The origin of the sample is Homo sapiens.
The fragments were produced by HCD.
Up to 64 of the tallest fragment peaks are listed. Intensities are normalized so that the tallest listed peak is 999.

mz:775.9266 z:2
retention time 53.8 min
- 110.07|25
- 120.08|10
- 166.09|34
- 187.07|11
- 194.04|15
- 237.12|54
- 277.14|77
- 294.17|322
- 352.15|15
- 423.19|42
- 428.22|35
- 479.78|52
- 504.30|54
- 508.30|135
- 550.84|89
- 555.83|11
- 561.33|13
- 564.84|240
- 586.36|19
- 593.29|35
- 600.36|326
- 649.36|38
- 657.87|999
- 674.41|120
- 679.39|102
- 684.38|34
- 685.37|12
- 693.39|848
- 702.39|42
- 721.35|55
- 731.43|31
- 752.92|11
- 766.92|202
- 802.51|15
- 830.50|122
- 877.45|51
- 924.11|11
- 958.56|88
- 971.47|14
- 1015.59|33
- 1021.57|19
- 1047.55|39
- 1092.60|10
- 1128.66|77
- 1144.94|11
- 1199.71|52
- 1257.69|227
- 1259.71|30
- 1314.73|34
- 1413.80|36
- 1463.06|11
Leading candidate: HRPIGIGVQGLADAF (99%)
Modified residues: none
Monoisotopic mass: 1549.8365 Da
Precursor error: +1.4 ppm
Explained intensity: 91%
Backbone bonds with an ion: 13 of 14
From protein: Ribonucleoside-diphosphate reductase large subunit (RRM1, P23921)
Observed mass: 1549.839 Da
Residues whose order the peaks leave open: P3-I4
Fragment ions:
- 110.07|25 = immonium H
- 120.08|10 = immonium F
- 166.09|34 = y1+
- 187.07|11 = int(AD)
- 194.04|15 = ?
- 237.12|54 = y2+
- 277.14|77 = b2-NH3+
- 294.17|322 = b2+
- 352.15|15 = y3+
- 423.19|42 = y4+
- 428.22|35 = ?
- 479.78|52 = b9++
- 504.30|54 = b4+
- 508.30|135 = b10++
- 550.84|89 = ?
- 555.83|11 = b11-H2O++
- 561.33|13 = b5+
- 564.84|240 = b11++
- 586.36|19 = ?
- 593.29|35 = y6+
- 600.36|326 = b12++
- 649.36|38 = b13-NH3++
- 657.87|999 = b13++
- 674.41|120 = b6+
- 679.39|102 = ?
- 684.38|34 = b14-H2O++
- 685.37|12 = ?
- 693.39|848 = b14++
- 702.39|42 = ?
- 721.35|55 = y7+
- 731.43|31 = b7+
- 752.92|11 = ?
- 766.92|202 = prec-H2O++
- 802.51|15 = ?
- 830.50|122 = b8+
- 877.45|51 = y9+
- 924.11|11 = ?
- 958.56|88 = b9+
- 971.47|14 = ?
- 1015.59|33 = b10+
- 1021.57|19 = ?
- 1047.55|39 = y11+
- 1092.60|10 = ?
- 1128.66|77 = b11+
- 1144.94|11 = ?
- 1199.71|52 = b12+
- 1257.69|227 = y13+
- 1259.71|30 = ?
- 1314.73|34 = b13+
- 1413.80|36 = y14+
- 1463.06|11 = ?